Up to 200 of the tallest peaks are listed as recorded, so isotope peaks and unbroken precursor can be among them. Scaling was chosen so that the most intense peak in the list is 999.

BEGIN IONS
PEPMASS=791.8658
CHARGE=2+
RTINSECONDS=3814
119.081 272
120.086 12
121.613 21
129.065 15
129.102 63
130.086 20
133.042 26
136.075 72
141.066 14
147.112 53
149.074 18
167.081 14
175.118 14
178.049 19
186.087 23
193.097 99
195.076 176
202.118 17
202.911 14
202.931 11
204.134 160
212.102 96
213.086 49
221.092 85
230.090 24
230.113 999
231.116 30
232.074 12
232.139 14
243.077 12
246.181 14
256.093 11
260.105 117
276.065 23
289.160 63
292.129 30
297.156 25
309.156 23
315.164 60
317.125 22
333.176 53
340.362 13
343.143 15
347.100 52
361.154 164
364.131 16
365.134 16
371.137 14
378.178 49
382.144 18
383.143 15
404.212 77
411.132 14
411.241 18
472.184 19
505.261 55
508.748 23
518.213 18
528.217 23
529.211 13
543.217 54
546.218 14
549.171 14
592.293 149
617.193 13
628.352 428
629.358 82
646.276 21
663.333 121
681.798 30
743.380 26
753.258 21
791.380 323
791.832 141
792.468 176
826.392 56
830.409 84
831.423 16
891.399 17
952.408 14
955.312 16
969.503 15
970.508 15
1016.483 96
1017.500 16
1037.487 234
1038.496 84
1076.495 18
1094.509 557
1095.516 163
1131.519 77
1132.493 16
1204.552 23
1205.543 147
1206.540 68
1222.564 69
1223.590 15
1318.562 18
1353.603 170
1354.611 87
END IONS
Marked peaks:
mz,ion
147.112,y1
204.134,y2
333.176,y3
404.212,y4
505.261,y5
592.293,y6
663.333,y7
826.392,y8
1037.487,y10
1094.509,y11
1222.564,y12
1353.603,y13
230.113,b2
361.154,b3
129.102,y1-H2O
130.086,y1-NH3
315.164,y3-H2O
1076.495,y11-H2O
1204.552,y12-H2O
1205.543,y12-NH3
212.102,b2-H2O
213.086,b2-NH3
343.143,b3-H2O
472.184,b4-NH3
528.217,b5-H2O
529.211,b5-NH3
202.118,a2
186.087,int QG
260.105,int QM
317.125,int MQG
136.075,Y immonium
231.116,b2 isotope
1038.496,y10 isotope
1095.516,y11 isotope
1206.540,y12-NH3 isotope
1354.611,y13 isotope
Interpretation: TQMQGPNYASTAEGK (confidence 99%)
Chemical formula: C65H103N19O25S | Specificity: one end was not made by the enzyme

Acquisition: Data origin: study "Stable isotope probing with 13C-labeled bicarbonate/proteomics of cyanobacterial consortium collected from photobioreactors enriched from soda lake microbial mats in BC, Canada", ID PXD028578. Digestion: trypsin. Fragment spectra were generated by HCD and measured on Q Exactive.